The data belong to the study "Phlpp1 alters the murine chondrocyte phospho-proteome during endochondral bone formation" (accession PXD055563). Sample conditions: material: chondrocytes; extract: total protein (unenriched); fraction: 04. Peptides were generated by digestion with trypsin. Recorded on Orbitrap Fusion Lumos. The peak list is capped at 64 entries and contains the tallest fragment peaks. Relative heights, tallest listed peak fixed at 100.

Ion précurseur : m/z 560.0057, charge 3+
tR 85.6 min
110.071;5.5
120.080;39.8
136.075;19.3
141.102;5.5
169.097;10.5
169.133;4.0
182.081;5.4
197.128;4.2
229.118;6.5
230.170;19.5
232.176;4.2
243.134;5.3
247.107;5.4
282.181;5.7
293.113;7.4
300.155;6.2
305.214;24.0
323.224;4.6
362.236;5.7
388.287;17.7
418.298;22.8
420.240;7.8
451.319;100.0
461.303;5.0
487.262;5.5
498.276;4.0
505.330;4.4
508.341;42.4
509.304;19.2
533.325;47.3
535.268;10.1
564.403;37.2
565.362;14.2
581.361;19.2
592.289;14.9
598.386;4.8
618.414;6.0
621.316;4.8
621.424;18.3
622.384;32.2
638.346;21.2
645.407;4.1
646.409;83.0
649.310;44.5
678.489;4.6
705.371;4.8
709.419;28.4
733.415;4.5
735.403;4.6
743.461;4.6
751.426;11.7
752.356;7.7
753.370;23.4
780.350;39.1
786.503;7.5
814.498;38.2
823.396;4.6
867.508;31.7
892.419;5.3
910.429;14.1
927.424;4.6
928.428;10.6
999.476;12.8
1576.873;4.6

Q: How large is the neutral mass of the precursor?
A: 1676.995 Da, where the mass equals 3 times (m/z − 1.00728).

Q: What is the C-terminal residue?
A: That is lysine (K).

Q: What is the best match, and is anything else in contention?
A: (tmtpro)-EVLPALEGNK(tmtpro), 99%

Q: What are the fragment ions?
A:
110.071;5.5 [none]
120.080;39.8 [none]
136.075;19.3 [none]
141.102;5.5 [none]
169.097;10.5 [none]
169.133;4.0 [none]
182.081;5.4 [none]
197.128;4.2 [none]
229.118;6.5 [none]
230.170;19.5 [none]
232.176;4.2 [none]
243.134;5.3 [none]
247.107;5.4 [none]
282.181;5.7 [int LPA]
293.113;7.4 [none]
300.155;6.2 [int LEG]
305.214;24.0 [whole tag]
323.224;4.6 [none]
362.236;5.7 [none]
388.287;17.7 [none]
418.298;22.8 [none]
420.240;7.8 [none]
451.319;100.0 [y1]
461.303;5.0 [none]
487.262;5.5 [none]
498.276;4.0 [none]
505.330;4.4 [a2]
508.341;42.4 [none]
509.304;19.2 [none]
533.325;47.3 [b2]
535.268;10.1 [none]
564.403;37.2 [none]
565.362;14.2 [y2]
581.361;19.2 [none]
592.289;14.9 [none]
598.386;4.8 [none]
618.414;6.0 [a3]
621.316;4.8 [none]
621.424;18.3 [none]
622.384;32.2 [y3]
638.346;21.2 [none]
645.407;4.1 [none]
646.409;83.0 [b3]
649.310;44.5 [none]
678.489;4.6 [none]
705.371;4.8 [none]
709.419;28.4 [none]
733.415;4.5 [y4-H2O]
735.403;4.6 [none]
743.461;4.6 [b4]
751.426;11.7 [y4]
752.356;7.7 [none]
753.370;23.4 [none]
780.350;39.1 [none]
786.503;7.5 [a5]
814.498;38.2 [b5]
823.396;4.6 [none]
867.508;31.7 [none]
892.419;5.3 [none]
910.429;14.1 [none]
927.424;4.6 [none]
928.428;10.6 [none]
999.476;12.8 [none]
1576.873;4.6 [none]

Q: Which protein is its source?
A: Prefoldin subunit 2 (Pfdn2, O70591), residues 85 to 94.

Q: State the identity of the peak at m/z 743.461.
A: For m/z 743.461, the assignment is b4: the first 4 residues (EVLP), charge 1+.

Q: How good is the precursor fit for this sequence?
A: theoretical_mz=560.0059; error=-0.3 ppm.